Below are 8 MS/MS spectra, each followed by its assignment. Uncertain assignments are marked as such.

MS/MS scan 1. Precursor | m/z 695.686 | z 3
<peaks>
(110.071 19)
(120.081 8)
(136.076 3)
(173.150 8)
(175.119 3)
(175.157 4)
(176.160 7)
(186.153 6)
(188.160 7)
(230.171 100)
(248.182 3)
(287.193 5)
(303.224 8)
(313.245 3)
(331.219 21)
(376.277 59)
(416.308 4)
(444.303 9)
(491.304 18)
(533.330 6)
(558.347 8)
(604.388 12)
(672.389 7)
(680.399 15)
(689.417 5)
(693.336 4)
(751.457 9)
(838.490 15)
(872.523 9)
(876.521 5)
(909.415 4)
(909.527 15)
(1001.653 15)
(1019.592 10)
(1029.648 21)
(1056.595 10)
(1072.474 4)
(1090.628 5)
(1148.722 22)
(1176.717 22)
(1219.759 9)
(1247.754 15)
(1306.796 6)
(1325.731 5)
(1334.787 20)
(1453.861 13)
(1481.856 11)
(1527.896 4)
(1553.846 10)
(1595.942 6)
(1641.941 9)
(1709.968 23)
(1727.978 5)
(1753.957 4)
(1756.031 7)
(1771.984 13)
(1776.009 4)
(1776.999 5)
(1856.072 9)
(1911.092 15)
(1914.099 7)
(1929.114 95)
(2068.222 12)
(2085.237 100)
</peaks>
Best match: (tmt)-VFGFPVHYTDVSNMSR (confidence 90%)
Measured neutral mass: 2084.036 Da
Labelled peaks: whole tag at 230.17 | imm(H) at 110.07 | b4 at 680.40 | imm(F) at 120.08 | b3 at 533.33 | b6 at 876.52 | y6 at 693.34 | y9 at 1072.47 | y8 at 909.42 | y1 at 175.12 | imm(Y) at 136.08

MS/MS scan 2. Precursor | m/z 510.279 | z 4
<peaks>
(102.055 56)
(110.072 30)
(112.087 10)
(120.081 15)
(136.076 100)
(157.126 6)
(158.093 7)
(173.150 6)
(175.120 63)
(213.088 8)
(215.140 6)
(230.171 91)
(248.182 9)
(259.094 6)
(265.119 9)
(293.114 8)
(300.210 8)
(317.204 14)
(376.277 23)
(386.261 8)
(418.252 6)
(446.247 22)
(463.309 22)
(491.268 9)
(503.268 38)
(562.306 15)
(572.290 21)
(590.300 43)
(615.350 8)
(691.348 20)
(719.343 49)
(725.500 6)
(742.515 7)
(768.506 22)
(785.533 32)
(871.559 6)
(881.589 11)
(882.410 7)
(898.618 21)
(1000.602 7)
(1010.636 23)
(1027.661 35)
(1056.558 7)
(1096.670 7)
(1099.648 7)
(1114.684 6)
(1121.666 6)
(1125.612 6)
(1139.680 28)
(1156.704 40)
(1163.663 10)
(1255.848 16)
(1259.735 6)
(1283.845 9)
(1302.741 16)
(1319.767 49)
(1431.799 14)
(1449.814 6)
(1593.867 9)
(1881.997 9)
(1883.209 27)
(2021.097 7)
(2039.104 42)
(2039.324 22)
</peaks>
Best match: (tmt)-SEGSEYEEIPK(tmt)RR (confidence 50%) or (tmt)-SEGSEYEELPK(tmt)RR (confidence 50%)
Measured neutral mass: 2037.087 Da
Labelled peaks (first sequence): imm(Y) at 136.08 | whole tag at 230.17 | y1 at 175.12 | imm(E) at 102.06 | b5 at 719.34 | y8 at 1319.77 | b4 at 590.30 | y7 at 1156.70 | b3 at 503.27 | y6 at 1027.66 | y4 at 785.53 | y7-NH3 at 1139.68 | y6-NH3 at 1010.64 | b2 at 446.25 | y4-NH3 at 768.51 | y5 at 898.62 | b4-H2O at 572.29 | a5 at 691.35 | y8-NH3 at 1302.74 | a4 at 562.31 | b1 at 317.20 | y5-NH3 at 881.59 | imm(R-NH3) at 112.09 | int EY-CO at 265.12 | int EY at 293.11 | y5^3 at 300.21 | b6 at 882.41 | y1-NH3 at 158.09 | int EE at 259.09 | a2 at 418.25

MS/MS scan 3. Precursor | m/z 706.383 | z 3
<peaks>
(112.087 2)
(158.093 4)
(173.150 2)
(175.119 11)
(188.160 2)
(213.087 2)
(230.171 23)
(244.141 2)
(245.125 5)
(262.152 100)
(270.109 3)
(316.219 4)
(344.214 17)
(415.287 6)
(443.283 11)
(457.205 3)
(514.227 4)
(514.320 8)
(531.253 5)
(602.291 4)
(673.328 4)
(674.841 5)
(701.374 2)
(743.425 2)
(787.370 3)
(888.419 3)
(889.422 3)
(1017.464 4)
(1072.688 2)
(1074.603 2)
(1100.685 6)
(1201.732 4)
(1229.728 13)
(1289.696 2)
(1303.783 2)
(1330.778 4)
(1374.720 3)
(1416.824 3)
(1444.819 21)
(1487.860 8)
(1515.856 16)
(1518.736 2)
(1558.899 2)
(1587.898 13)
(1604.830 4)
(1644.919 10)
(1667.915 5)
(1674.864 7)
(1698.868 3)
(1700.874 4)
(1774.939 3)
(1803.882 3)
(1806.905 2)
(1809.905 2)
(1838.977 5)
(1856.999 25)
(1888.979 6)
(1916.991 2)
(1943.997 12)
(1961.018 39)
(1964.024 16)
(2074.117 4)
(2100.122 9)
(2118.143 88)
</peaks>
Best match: (tmt)-NVATQK(tmt)ETNAAGPDSR (confidence 99%)
Measured neutral mass: 2116.127 Da
Labelled peaks: y2 at 262.15 | whole tag at 230.17 | b9 at 1444.82 | b1 at 344.21 | b10 at 1515.86 | b7 at 1229.73 | b2 at 443.28 | y1 at 175.12 | b3 at 514.32 | a10 at 1487.86 | y14 at 1674.86 | a2 at 415.29 | b6 at 1100.69 | y2-NH3 at 245.13 | b14-NH3 at 1838.98 | y5 at 531.25 | y1-NH3 at 158.09 | y5-NH3 at 514.23 | a1 at 316.22 | y6 at 602.29 | a7 at 1201.73 | y10 at 1017.46 | y7 at 673.33 | b8 at 1330.78 | a9 at 1416.82 | y11 at 1374.72 | int GPD at 270.11 | y4-NH3 at 457.21 | y9 at 888.42 | y8 at 787.37 | imm(R-NH3) at 112.09 | a6 at 1072.69 | y2-H2O at 244.14 | int PD at 213.09 | b5 at 743.43

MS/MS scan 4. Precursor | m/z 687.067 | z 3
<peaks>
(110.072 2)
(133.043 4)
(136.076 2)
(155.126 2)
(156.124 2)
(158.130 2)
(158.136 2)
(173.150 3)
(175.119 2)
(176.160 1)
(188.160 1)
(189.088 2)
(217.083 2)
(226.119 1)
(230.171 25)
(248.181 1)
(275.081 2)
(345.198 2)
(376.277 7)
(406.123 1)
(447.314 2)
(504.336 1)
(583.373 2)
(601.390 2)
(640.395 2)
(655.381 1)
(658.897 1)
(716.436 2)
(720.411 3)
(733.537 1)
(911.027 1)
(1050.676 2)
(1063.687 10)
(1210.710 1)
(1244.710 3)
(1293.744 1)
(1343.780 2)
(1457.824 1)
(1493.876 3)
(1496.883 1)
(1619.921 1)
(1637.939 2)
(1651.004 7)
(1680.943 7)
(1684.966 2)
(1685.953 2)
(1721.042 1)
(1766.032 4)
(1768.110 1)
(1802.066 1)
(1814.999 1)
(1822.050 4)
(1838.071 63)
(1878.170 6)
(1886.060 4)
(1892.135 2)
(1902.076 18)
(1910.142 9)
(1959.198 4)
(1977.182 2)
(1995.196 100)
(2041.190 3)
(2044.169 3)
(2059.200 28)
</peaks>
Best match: (tmt)-DK(tmt)M(ox)C(cam)SMVK(tmt)K(tmt) (confidence 90%)
Measured neutral mass: 2058.179 Da
Labelled peaks: precursor at 2059.20 | whole tag at 230.17 | y8-CH4SO at 1651.00 | y1 at 376.28 | imm(C(cam)) at 133.04 | y5 at 1050.68 | b1 at 345.20 | y2 at 733.54 | b8-CH4SO at 1619.92 | y6 at 1210.71 | y7-CH4SO at 1293.74

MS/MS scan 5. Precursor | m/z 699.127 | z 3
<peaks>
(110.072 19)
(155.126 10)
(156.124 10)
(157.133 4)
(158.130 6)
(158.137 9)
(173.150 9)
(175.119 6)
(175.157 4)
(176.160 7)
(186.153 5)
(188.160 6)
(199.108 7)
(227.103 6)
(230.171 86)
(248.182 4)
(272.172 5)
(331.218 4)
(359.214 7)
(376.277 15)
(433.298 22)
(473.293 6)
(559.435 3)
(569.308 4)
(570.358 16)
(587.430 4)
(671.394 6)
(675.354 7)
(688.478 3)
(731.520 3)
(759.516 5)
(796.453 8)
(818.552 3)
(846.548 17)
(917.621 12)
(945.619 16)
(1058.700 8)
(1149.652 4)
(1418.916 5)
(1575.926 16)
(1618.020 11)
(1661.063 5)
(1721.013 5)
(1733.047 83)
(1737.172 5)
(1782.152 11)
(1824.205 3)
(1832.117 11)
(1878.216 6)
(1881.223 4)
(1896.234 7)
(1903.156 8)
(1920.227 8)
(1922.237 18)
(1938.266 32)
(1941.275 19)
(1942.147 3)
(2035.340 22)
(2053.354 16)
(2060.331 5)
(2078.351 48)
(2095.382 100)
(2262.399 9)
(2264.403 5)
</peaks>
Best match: (tmt)-ELTLLGK(tmt)PK(tmt)RPR (confidence 90%)
Measured neutral mass: 2094.359 Da
Labelled peaks: precursor at 2095.38 | whole tag at 230.17 | b1 at 359.21 | y1 at 175.12 | y2 at 272.17 | y11 at 1737.17 | a1 at 331.22 | b10 at 1824.21

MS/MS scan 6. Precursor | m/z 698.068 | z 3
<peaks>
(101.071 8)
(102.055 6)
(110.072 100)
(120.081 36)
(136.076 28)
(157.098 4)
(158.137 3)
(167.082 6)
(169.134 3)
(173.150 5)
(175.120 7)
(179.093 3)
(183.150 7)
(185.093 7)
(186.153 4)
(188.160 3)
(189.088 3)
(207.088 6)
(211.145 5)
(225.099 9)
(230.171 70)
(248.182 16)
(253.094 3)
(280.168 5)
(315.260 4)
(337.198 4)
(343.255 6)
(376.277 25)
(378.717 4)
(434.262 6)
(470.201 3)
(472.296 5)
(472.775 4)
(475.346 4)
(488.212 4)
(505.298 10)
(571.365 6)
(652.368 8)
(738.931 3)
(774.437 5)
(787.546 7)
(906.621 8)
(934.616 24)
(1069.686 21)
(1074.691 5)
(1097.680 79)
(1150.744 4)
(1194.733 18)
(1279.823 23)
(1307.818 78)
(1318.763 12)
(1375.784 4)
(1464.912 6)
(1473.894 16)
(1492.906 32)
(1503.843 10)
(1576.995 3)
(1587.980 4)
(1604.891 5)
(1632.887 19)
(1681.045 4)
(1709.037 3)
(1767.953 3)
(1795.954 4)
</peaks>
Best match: (tmt)-ISK(tmt)FYPIPSLHSTGS (confidence 95%)
Measured neutral mass: 2091.182 Da
Labelled peaks: imm(H) at 110.07 | b5 at 1097.68 | b7 at 1307.82 | whole tag at 230.17 | imm(F) at 120.08 | imm(Y) at 136.08 | b4 at 934.62 | a7 at 1279.82 | a5 at 1069.69 | b6 at 1194.73 | b9-H2O at 1473.89 | int HS at 225.10 | a4 at 906.62 | int PS at 185.09 | int PI-CO at 183.15 | b3 at 787.55 | int PS-H2O at 167.08 | int HS-H2O at 207.09 | b1 at 343.26 | int PI at 211.15 | a1 at 315.26 | int PS-CO at 157.10 | y5 at 488.21 | int ST at 189.09 | y5-H2O at 470.20

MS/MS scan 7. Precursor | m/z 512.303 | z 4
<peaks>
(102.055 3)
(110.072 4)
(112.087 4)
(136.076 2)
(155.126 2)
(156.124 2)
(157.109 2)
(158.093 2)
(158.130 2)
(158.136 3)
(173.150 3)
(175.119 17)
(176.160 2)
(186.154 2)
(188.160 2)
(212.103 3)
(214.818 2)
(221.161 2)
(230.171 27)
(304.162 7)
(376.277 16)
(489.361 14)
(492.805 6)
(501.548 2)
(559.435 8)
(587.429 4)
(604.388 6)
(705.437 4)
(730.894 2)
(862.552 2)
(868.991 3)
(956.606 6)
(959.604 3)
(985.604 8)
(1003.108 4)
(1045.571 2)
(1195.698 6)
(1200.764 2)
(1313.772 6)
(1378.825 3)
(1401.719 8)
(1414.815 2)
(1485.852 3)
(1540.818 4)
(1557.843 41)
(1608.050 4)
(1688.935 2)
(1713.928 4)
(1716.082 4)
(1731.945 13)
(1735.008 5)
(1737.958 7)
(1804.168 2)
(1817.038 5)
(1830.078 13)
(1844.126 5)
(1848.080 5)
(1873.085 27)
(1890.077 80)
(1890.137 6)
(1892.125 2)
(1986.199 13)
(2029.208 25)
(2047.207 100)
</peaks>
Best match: (tmt)-K(tmt)SNGRPNETDIK(tmt) (confidence 99%)
Measured neutral mass: 2045.183 Da
Labelled peaks: b10 at 1557.84 | whole tag at 230.17 | y1 at 376.28 | y2 at 489.36 | a1 at 559.44 | b5-NH3^2 at 492.81 | y3 at 604.39 | b7-NH3 at 1195.70 | y4 at 705.44 | imm(R-NH3) at 112.09 | b1 at 587.43 | b10-NH3 at 1540.82 | imm(E) at 102.06 | y7 at 1045.57

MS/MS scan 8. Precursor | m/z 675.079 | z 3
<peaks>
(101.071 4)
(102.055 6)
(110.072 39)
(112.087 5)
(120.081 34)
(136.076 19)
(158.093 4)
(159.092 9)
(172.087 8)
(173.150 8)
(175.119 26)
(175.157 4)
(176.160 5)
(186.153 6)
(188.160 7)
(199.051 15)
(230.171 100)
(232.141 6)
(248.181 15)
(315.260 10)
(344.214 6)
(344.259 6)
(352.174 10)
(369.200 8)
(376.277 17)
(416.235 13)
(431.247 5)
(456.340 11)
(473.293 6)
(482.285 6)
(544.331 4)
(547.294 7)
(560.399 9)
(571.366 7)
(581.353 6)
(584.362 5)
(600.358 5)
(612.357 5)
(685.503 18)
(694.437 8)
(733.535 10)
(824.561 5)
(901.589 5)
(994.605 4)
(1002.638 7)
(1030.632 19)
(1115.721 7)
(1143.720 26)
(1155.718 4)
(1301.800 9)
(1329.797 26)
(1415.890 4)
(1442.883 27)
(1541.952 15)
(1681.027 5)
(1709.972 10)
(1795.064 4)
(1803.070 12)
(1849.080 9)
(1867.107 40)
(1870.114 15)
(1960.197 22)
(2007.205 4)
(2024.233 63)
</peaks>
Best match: (tmt)-NSLK(tmt)ELWLVIHGR (confidence 99%)
Measured neutral mass: 2022.215 Da
Labelled peaks: whole tag at 230.17 | imm(H) at 110.07 | b8 at 1442.88 | b7 at 1329.80 | y1 at 175.12 | b6 at 1143.72 | b5 at 1030.63 | b9 at 1541.95 | y3-NH3 at 352.17 | imm(W) at 159.09 | a7 at 1301.80 | y6 at 694.44 | y3 at 369.20 | a5 at 1002.64 | a6 at 1115.72 | y2 at 232.14 | y5 at 581.35 | b1 at 344.21 | y4 at 482.29 | imm(E) at 102.06 | b4 at 901.59 | b2 at 431.25 | imm(R-NH3) at 112.09 | b3 at 544.33 | y1-NH3 at 158.09

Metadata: Species sampled: Homo sapiens. The digest was prepared with trypsin. Note that the instrument was Q Exactive HF-X. Where isotope peaks gave a fragment's charge, it was converted to its singly charged m/z.